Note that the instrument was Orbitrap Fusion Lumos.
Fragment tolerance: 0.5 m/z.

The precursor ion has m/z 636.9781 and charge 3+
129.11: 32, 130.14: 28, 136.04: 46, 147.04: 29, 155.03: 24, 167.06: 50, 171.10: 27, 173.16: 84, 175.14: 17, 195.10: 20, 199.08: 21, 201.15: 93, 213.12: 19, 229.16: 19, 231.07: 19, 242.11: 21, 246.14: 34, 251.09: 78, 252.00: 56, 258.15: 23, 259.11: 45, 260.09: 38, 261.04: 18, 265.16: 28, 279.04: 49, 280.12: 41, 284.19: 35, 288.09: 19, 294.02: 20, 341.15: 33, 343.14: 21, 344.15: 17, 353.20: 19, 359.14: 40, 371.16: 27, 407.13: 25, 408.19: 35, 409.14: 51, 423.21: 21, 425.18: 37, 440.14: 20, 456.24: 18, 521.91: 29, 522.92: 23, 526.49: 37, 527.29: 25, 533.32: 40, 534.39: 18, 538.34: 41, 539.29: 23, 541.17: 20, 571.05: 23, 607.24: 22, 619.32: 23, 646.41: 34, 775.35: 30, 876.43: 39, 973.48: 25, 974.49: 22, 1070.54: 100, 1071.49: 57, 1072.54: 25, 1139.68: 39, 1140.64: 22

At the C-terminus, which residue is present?
Lysine, written K.

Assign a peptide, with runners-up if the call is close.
{"AETSLGIPS[+79.9663]PTEISAEVK": 0.95}

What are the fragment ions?
201.15 b2, 173.16 a2, 533.32 y5, 876.43 y8, 284.19 b3-18, 646.41 y6, 246.14 y2, 129.11 y1-18, 775.35 y7, 521.91 y10-98(2+), 147.04 y1, 371.16 b4-18, 973.48 y9, 619.32 y11(2+), 571.05 y10(2+), 229.16 y2-17, 534.39 y5 isotope